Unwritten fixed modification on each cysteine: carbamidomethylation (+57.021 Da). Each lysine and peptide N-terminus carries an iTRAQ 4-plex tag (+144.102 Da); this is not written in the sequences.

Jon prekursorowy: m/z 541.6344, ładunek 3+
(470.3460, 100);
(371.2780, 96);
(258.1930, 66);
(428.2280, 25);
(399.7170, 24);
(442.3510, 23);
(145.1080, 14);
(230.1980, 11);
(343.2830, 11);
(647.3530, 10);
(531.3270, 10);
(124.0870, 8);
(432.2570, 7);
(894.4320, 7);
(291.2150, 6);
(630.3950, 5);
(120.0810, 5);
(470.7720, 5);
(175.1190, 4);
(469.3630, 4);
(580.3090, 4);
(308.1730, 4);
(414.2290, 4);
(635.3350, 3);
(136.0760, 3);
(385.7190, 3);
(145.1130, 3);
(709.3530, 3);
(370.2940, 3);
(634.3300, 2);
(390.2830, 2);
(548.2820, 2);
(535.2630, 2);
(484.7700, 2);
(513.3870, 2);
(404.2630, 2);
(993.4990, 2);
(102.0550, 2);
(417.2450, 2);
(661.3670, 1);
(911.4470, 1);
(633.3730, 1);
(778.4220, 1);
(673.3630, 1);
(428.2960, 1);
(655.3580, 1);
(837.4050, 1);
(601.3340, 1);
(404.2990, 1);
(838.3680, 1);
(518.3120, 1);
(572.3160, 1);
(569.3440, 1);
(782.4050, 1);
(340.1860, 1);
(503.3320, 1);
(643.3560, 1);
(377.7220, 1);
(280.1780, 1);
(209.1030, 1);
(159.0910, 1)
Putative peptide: SSLVVVGQEYLER (90%)
Formula: C69[13C]3H119N18[15N]O23
Mass error: +1.0 ppm
Protein: Malonate--CoA ligase ACSF3, mitochondrial (Acsf3, Q3URE1)
Position in protein: 143-155
Organism: Mus musculus
Precursor neutral mass: 1621.881 Da
Matched peaks:
tag ion	145.1080
b_4	531.3270
b_3	432.2570
y_7	894.4320
b_5	630.3950
y_1	175.1190
y_4	580.3090
immonium Y	136.0760
y_5	709.3530
a_3	404.2630
y_8	993.4990
immonium E	102.0550
y_3	417.2450
y_6	837.4050
a_4	503.3320

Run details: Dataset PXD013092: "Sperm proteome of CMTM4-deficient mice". Sample from Mus musculus. The sample: material: sperm; itraq mix: Cmtm4 knockout and wild type. Digest: trypsin. Instrument = Q Exactive.